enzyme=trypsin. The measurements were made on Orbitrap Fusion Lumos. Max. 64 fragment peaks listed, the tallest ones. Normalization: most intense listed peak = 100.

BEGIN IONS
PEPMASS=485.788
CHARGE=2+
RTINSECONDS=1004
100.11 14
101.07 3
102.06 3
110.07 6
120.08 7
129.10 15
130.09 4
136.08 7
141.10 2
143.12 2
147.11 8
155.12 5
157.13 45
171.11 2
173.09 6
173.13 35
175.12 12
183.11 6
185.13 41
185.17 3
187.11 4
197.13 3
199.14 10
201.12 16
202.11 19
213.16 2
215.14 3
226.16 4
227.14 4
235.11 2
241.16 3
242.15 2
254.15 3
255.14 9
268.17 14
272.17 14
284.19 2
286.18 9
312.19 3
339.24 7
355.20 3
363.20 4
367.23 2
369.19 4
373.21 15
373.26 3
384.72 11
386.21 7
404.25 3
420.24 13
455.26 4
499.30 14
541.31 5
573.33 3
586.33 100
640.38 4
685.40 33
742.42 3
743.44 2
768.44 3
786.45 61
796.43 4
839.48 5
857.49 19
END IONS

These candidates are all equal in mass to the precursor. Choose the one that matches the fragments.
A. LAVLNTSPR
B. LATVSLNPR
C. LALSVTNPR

B, peptide LATVSLNPR. Per candidate, the matched b and y ions number 5 for A, 10 for B and 7 for C.

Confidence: 99%
What each peak is: 175.12 -> y1 +R; 272.17 -> y2 +P; 386.21 -> y3 +N; 499.30 -> y4 +L; 586.33 -> y5 +S; 685.40 -> y6 +V; 786.45 -> y7 +T; 857.49 -> y8 +A; 185.13 -> b2 +LA; 286.18 -> b3 +T; 255.14 -> y2-NH3; 369.19 -> y3-NH3; 768.44 -> y7-H2O; 384.72 -> y7-H2O++; 839.48 -> y8-H2O; 420.24 -> y8-H2O++; 268.17 -> b3-H2O; 367.23 -> b4-H2O; 157.13 -> a2; 173.09 -> internal AT; 173.13 -> internal TV-CO; 183.11 -> internal TV-H2O; 187.11 -> internal VS; 201.12 -> internal TV